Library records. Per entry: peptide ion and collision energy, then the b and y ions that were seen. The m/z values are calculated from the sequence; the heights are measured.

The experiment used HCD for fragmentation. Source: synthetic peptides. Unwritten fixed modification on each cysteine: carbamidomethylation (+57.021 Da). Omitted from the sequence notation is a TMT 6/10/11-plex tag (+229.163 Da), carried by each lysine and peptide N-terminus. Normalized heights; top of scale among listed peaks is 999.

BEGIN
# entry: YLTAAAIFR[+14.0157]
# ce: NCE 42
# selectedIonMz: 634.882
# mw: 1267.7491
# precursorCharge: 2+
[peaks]
189.135 999 y1; 336.203 80 y2; 393.234 599 b1; 506.318 210 b2; 520.324 30 y4
591.361 50 y5; 607.365 220 b3; 662.398 90 y6; 678.402 320 b4; 749.440 519 b5
763.446 130 y7; 820.477 450 b6; 876.530 140 y8; 933.561 60 b7
END

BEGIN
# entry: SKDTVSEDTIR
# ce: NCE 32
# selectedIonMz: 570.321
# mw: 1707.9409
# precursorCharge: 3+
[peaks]
175.119 330 y1; 288.203 30 y2; 317.202 10 b1; 337.734 40 b2++; 389.251 450 y3
395.247 749 b3++; 445.771 100 b4++; 495.305 130 b5++; 504.278 80 y4; 538.821 60 b6++
603.343 150 b7++; 660.856 999 b8++; 696.880 30 y10++; 711.380 390 b9++; 720.352 90 y6
767.922 190 b10++; 819.421 40 y7; 920.468 280 y8; 1035.495 20 y9
END

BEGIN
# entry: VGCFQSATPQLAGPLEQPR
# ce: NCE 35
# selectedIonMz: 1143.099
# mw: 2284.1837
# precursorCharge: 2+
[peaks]
175.119 266 y1; 272.172 200 y2; 329.239 400 b1; 386.260 133 b2; 400.230 333 y3
546.291 266 b3; 693.359 200 b4; 739.410 133 y6; 796.431 266 y7; 821.418 400 b5
867.468 200 y8; 908.450 266 b6; 979.487 400 b7; 980.552 200 y9; 1080.535 666 b8
1108.611 67 y10; 1205.664 999 y11; 1305.646 200 b10; 1306.711 333 y12; 1377.749 200 y13
1418.730 133 b11; 1464.781 333 y14; 1489.767 133 b12; 1546.789 67 b13; 1592.839 200 y15
1739.907 133 y16; 1956.960 200 y18
END